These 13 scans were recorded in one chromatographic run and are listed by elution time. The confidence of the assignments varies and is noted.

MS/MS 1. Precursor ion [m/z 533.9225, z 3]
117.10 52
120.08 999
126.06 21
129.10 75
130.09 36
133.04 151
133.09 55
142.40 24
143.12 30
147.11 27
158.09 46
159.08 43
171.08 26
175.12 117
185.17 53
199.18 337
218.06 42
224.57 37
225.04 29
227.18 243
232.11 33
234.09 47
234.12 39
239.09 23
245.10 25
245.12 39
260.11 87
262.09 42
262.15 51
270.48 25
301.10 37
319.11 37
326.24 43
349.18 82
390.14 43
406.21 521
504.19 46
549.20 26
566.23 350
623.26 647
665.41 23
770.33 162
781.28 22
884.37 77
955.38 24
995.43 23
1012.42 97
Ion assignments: 175.12 (y1 +R), 262.15 (y2 +S), 349.18 (y3 +S), 406.21 (y4 +G), 566.23 (y5 +C(+57.02)), 623.26 (y6 +G), 770.33 (y7 +F), 884.37 (y8 +N), 1012.42 (y10 +GA), 227.18 (b2 +II), 326.24 (b3 +V), 158.09 (y1-NH3), 245.12 (y2-NH3), 549.20 (y5-NH3), 199.18 (a2), 159.08 (internal TG), 232.11 (internal VC(+57.02)-CO), 234.09 (internal C(+57.02)T-CO), 260.11 (internal VC(+57.02)), 262.09 (internal C(+57.02)T), 301.10 (internal C(+57.02)TG-H2O), 319.11 (internal C(+57.02)TG), 390.14 (internal C(+57.02)TGA), 120.08 (immonium F), 133.04 (immonium C(cam))
Candidates, best first:
1. IIVC(+57.02)TGANFGC(+57.02)GSSR picked at isotope +1 - almost certain, 99%

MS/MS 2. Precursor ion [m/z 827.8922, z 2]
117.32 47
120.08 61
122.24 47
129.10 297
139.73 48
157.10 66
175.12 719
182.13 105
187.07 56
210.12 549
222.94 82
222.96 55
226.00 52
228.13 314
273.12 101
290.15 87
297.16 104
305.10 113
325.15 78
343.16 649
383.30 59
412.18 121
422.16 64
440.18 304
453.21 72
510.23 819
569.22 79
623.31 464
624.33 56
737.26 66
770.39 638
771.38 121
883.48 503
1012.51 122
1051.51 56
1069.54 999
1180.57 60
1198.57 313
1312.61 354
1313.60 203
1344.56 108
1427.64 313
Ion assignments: 175.12 (y1 +R), 290.15 (y2 +D), 453.21 (y3 +Y), 510.23 (y4 +G), 623.31 (y5 +I), 770.39 (y6 +F), 883.48 (y7 +L), 1012.51 (y8 +E), 1069.54 (y9 +G), 1198.57 (y10 +E), 1312.61 (y11 +N), 1427.64 (y12 +D), 157.10 (b1 +(+27.99)-K), 228.13 (b2 +A), 343.16 (b3 +D), 273.12 (y2-NH3), 1051.51 (y9-H2O), 1180.57 (y10-H2O), 210.12 (b2-H2O), 325.15 (b3-H2O), 440.18 (b4-NH3), 569.22 (b5-NH3), 129.10 (a1), 187.07 (internal AD), 120.08 (immonium F)
Candidates, best first:
1. (+27.99)-KADNEGELFIGYDR - highly likely, 90%

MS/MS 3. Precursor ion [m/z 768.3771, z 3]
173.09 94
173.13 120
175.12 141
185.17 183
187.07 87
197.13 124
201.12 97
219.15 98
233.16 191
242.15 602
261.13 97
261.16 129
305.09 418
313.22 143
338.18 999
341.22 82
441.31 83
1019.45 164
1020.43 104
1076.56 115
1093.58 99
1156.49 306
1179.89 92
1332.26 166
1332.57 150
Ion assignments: 175.12 (y1 +R), 338.18 (y2 +Y), 1019.45 (y8), 242.15 (b3 +AGL), 341.22 (b4 +V), 313.22 (a4), 233.16 (internal FI-CO), 261.16 (internal FI)
Candidates, best first:
1. AGLVFIFNFHHTNSYTDYR picked at isotope +1 - highly likely, 85%

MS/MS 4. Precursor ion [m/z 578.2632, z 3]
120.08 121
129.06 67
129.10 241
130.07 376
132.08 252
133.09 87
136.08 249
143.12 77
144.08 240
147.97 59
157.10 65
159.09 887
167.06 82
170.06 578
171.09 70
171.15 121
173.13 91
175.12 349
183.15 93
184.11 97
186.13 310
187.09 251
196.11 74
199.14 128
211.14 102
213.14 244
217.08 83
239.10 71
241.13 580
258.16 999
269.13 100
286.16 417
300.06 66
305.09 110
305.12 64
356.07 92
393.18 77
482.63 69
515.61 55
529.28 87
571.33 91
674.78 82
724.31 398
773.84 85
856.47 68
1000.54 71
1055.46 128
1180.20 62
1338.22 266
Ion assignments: 175.12 (y1 +R), 1055.46 (y9), 674.78 (y12++ +VGD(+21.98)), 724.31 (y13++ +V), 286.16 (b2 +WV), 258.16 (a2), 393.18 (internal VVGD(+21.98)), 136.08 (immonium Y), 159.09 (immonium W)
Candidates, best first:
1. WVVVGDWNYGEGSSR with a sodium ion in place of a proton (+21.982 Da) (unlocalised) - about even, 40%

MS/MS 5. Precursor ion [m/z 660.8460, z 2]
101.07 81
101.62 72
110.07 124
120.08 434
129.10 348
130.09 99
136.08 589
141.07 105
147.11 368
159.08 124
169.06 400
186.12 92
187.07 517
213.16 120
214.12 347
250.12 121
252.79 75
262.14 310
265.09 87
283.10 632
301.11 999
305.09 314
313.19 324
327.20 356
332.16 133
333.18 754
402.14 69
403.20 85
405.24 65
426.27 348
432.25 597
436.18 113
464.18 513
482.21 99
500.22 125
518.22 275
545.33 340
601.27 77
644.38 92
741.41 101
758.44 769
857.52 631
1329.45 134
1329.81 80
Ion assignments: 147.11 (y1 +K), 262.14 (y2 +D), 333.18 (y3 +A), 432.25 (y4 +V), 545.33 (y5 +I), 758.44 (y7 +NV), 857.52 (y8 +V), 187.07 (b2 +(+27.99)-SA), 301.11 (b3 +N), 464.18 (b4 +Y), 129.10 (y1-H2O), 130.09 (y1-NH3), 741.41 (y7-NH3), 169.06 (b2-H2O), 283.10 (b3-H2O), 159.08 (a2), 436.18 (a4), 186.12 (internal VN-CO), 213.16 (internal VI), 214.12 (internal VN), 313.19 (internal VNV), 327.20 (internal NVI), 426.27 (internal VNVI), 136.08 (immonium Y)
Candidates, best first:
1. (+27.99)-SANYVNVIVADK - highly likely, 85%

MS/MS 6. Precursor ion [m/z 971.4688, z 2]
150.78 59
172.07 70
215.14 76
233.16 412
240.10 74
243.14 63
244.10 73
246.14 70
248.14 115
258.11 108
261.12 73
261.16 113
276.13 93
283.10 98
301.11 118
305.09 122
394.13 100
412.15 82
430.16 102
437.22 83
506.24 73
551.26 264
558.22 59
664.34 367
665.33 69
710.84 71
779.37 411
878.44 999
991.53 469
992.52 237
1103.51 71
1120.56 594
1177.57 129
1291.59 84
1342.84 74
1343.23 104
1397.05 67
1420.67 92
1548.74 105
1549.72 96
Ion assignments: 261.12 (y3 +NGA), 1177.57 (y11), 878.44 (b7), 244.10 (y3-NH3)
Candidates, best first:
1. DTIMFRNQGAQVYRNGA picked at isotope +1 - less likely, 20%
2. DTIMFRNQGAQVYRN(+0.98)GA - less likely, 15%

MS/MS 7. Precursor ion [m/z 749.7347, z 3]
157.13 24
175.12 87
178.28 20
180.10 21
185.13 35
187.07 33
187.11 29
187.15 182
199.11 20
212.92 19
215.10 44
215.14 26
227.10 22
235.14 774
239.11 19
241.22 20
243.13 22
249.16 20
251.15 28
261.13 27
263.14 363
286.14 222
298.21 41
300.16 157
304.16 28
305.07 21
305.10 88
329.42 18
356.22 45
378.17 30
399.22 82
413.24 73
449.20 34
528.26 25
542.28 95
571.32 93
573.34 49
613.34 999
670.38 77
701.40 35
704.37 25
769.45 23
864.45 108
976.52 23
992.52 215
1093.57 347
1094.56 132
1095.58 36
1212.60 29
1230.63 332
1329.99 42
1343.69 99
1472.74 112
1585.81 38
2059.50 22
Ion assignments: 175.12 (y1 +R), 304.16 (y2 +E), 573.34 (y5 +GLV), 701.40 (y6 +Q), 864.45 (y7 +Y), 992.52 (y8 +Q), 1093.57 (y9 +T), 1230.63 (y10 +H), 1343.69 (y11 +I), 1472.74 (y12 +E), 1585.81 (y13 +L), 263.14 (b2 +VY), 1212.60 (y10-H2O), 235.14 (a2), 157.13 (internal AL-CO), 185.13 (internal AL), 187.07 (internal DA), 187.11 (internal VD-CO), 215.10 (internal VD), 215.14 (internal LE-CO), 239.11 (internal HT), 243.13 (internal LE), 251.15 (internal IH), 286.14 (internal VDA), 298.21 (internal ALL), 300.16 (internal DAL), 356.22 (internal LLE), 378.17 (internal YVD), 399.22 (internal VDAL), 413.24 (internal DALL), 449.20 (internal YVDA)
Candidates, best first:
1. VYVDALLEIHTQYQGLVER picked at isotope +1 - almost certain, 99%

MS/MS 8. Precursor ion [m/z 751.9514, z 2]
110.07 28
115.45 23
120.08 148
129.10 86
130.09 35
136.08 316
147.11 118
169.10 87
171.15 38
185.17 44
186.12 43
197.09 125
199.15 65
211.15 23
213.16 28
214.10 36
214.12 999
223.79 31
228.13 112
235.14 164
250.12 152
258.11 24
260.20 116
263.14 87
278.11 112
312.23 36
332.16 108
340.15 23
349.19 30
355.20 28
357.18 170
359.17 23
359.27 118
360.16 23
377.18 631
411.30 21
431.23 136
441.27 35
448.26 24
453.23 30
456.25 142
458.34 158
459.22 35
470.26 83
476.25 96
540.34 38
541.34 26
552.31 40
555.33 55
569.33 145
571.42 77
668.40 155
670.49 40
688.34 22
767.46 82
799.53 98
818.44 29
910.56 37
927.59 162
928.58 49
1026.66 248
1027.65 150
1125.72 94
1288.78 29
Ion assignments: 147.11 (y1 +K), 260.20 (y2 +I), 359.27 (y3 +V), 458.34 (y4 +V), 571.42 (y5 +I), 670.49 (y6 +V), 799.53 (y7 +E), 927.59 (y8 +Q), 1026.66 (y9 +V), 1125.72 (y10 +V), 1288.78 (y11 +Y), 214.12 (b2 +VN), 377.18 (b3 +Y), 476.25 (b4 +V), 129.10 (y1-H2O), 130.09 (y1-NH3), 910.56 (y8-NH3), 197.09 (b2-NH3), 359.17 (b3-H2O), 360.16 (b3-NH3), 459.22 (b4-NH3), 186.12 (a2), 349.19 (a3), 448.26 (a4), 171.15 (internal VV-CO), 185.17 (internal VI-CO), 199.15 (internal VV), 213.16 (internal VI), 228.13 (internal VQ), 235.14 (internal YV-CO), 250.12 (internal NY-CO), 258.11 (internal QE), 263.14 (internal YV), 278.11 (internal NY), 312.23 (internal VIV), 357.18 (internal VQE), 411.30 (internal VIVV), 441.27 (internal EVIV), 456.25 (internal VVQE), 470.26 (internal QEVI), 136.08 (immonium Y)
Candidates, best first:
1. VNYVVQEVIVVIK picked at isotope +1 - almost certain, 99%

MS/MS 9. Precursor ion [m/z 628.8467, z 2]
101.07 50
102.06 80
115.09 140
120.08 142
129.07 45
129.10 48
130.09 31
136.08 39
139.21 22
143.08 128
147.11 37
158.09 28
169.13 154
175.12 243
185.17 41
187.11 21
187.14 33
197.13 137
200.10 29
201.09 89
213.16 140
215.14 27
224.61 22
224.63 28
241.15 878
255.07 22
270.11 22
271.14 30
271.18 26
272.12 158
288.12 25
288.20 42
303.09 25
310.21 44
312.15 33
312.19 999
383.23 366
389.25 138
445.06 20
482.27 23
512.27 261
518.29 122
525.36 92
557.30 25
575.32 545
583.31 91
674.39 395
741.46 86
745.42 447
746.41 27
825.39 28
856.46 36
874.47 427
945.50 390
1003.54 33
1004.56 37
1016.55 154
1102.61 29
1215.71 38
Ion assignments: 175.12 (y1 +R), 288.20 (y2 +L), 389.25 (y3 +T), 518.29 (y4 +E), 575.32 (y5 +G), 674.39 (y6 +V), 745.42 (y7 +A), 874.47 (y8 +E), 945.50 (y9 +A), 241.15 (b2 +(+27.99)-VI), 312.19 (b3 +A), 383.23 (b4 +A), 512.27 (b5 +E), 583.31 (b6 +A), 158.09 (y1-NH3), 271.18 (y2-NH3), 856.46 (y8-H2O), 213.16 (a2), 115.09 (internal AA-CO), 143.08 (internal AA), 187.14 (internal TL-CO), 197.13 (internal TL-H2O), 201.09 (internal AE), 215.14 (internal TL), 270.11 (internal GET-H2O), 272.12 (internal AAE), 288.12 (internal GET), 102.06 (immonium E)
Candidates, best first:
1. (+27.99)-VIAAEAVGETLR - highly likely, 90%

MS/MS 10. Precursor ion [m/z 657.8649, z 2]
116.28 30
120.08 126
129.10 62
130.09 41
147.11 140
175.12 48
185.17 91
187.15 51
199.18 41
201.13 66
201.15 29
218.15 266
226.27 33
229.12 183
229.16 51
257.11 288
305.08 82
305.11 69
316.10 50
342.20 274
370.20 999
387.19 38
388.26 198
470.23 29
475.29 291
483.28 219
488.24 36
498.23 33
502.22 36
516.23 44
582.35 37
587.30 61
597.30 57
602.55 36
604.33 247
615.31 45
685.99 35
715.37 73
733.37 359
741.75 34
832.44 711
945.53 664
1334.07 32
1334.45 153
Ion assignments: 147.11 (y1 +K), 218.15 (y2 +A), 388.26 (y4 +GI), 475.29 (y5 +S), 604.33 (y6 +E), 733.37 (y7 +E), 832.44 (y8 +V), 945.53 (y9 +I), 257.11 (b2 +(+27.99)-DL), 370.20 (b3 +I), 483.28 (b4 +I), 582.35 (b5 +V), 129.10 (y1-H2O), 130.09 (y1-NH3), 201.13 (y2-NH3), 587.30 (y6-NH3), 715.37 (y7-H2O), 229.12 (a2), 342.20 (a3)
Candidates, best first:
1. (+27.99)-DLIIVEESGIAK - highly likely, 85%

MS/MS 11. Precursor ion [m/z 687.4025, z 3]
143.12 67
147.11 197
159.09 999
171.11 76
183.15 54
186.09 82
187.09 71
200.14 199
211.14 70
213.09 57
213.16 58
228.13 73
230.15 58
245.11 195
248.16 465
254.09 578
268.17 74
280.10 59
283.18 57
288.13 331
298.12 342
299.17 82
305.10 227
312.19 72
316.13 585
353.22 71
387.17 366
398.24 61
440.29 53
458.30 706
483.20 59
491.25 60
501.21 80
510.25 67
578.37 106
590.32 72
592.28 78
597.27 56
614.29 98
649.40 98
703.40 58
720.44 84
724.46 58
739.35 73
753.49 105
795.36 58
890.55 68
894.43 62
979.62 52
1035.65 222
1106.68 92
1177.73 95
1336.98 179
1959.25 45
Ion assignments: 147.11 (y1 +K), 248.16 (y2 +T), 458.30 (y4 +PL), 753.49 (y7 +PVV), 1035.65 (y10 +GPK), 1106.68 (y11 +A), 1177.73 (y12 +A), 316.13 (b2 +(+27.99)-TW), 387.17 (b3 +A), 501.21 (b4 +N), 614.29 (b5 +L), 230.15 (y2-H2O), 440.29 (y4-H2O), 298.12 (b2-H2O), 483.20 (b4-H2O), 597.27 (b5-NH3), 288.13 (a2), 143.12 (internal VA-CO), 171.11 (internal VA), 186.09 (internal AN), 200.14 (internal NL-CO), 211.14 (internal PL), 213.16 (internal LV), 228.13 (internal NL), 283.18 (internal GPK), 299.17 (internal ANL), 312.19 (internal PLT), 398.24 (internal ANLV), 159.09 (immonium W)
Candidates, best first:
1. (+27.99)-TWANLVAVAAGPKPVVPLTK - highly likely, 90%

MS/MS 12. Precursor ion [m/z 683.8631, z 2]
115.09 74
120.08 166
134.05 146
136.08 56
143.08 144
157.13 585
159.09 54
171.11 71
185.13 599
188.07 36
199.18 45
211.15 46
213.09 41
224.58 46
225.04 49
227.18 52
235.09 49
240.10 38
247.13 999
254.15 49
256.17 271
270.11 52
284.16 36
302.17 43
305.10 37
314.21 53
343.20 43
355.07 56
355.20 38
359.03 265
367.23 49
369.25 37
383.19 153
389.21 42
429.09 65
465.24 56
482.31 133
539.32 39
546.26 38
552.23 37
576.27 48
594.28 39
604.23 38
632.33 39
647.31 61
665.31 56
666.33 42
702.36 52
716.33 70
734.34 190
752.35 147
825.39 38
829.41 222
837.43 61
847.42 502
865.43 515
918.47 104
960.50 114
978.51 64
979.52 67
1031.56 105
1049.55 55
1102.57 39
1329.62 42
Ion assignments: 134.05 (y1 +D), 247.13 (y2 +L), 389.21 (y4 +AA), 171.11 (b2 +LG), 665.31 (b6), 752.35 (b7 +S), 865.43 (b8 +L), 978.51 (b9 +I), 1049.55 (b10 +A), 254.15 (b3-H2O), 383.19 (b4-H2O), 546.26 (b5-H2O), 647.31 (b6-H2O), 734.34 (b7-H2O), 847.42 (b8-H2O), 960.50 (b9-H2O), 1031.56 (b10-H2O), 1102.57 (b11-H2O), 115.09 (internal AA-CO), 143.08 (internal AA), 157.13 (internal IA-CO), 185.13 (internal IA), 199.18 (internal LI-CO), 227.18 (internal LI), 256.17 (internal IAA), 284.16 (internal TSL-H2O), 302.17 (internal TSL), 314.21 (internal SLI), 369.25 (internal LIAA), 136.08 (immonium Y)
Candidates, best first:
1. LGTEYTSLIAALD - almost certain, 99%

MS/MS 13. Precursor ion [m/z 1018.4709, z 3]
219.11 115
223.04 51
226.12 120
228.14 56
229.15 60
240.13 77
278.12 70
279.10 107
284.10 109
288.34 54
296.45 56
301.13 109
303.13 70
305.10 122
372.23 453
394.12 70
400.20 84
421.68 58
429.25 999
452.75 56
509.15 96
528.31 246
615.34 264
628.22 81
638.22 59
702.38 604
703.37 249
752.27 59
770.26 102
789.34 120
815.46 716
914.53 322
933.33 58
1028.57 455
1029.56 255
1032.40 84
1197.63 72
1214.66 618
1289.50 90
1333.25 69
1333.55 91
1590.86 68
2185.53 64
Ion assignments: 372.23 (y3 +PQK), 429.25 (y4 +G), 528.31 (y5 +V), 615.34 (y6 +S), 702.38 (y7 +S), 815.46 (y8 +L), 914.53 (y9 +V), 1028.57 (y10 +N), 1214.66 (y11 +W), 279.10 (b2 +YD), 394.12 (b3 +D), 509.15 (b4 +D), 770.26 (b7 +FGG), 933.33 (b8 +Y), 1032.40 (b9 +V), 1289.50 (b11 +QE), 1197.63 (y11-NH3), 226.12 (internal PQ), 228.14 (internal VQ), 278.12 (internal GGY), 301.13 (internal WN), 400.20 (internal VWN)
Candidates, best first:
1. YDDDFGGYVQEFTSN(+0.98)VWNVLSSVGPQK picked at isotope +1 - about even, 45%
2. YDDDFGGYVQEFTSNVWNVLSSVGPQK picked at isotope +2 - about even, 40%

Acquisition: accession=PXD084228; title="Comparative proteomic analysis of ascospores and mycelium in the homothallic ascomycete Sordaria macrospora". The sample was taken from Sordaria macrospora. Digestion enzyme: trypsin. The mass spectrometer used was Q Exactive HF, with HCD as the fragmentation method.